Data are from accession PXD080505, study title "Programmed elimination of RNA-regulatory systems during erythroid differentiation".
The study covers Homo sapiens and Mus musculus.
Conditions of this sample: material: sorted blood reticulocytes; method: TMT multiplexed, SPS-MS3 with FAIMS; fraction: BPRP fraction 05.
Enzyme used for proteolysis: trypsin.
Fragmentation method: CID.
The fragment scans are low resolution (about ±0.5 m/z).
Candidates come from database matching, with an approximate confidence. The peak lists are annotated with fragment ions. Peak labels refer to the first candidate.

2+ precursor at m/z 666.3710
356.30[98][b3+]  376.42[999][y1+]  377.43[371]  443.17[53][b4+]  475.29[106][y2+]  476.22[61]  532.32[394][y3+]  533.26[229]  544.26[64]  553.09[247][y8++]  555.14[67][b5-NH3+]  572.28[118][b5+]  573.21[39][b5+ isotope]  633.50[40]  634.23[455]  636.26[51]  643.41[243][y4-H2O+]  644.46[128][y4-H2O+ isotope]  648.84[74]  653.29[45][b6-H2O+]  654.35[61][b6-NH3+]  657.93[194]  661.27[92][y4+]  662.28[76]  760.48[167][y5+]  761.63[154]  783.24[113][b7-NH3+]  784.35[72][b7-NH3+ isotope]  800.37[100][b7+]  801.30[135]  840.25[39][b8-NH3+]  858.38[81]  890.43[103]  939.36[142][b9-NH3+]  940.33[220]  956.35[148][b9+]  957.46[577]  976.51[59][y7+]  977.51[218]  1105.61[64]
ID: NLQSEVEGVK(tmt), secure, 99%
PTMs: a TMT 6/10/11-plex tag on K10
Theoretical neutral mass: 1330.7295 Da
Error: -1.6 ppm
Matched intensity: 53%
Bonds covered: 8 of 9
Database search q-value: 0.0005
Precursor neutral mass: 1330.727 Da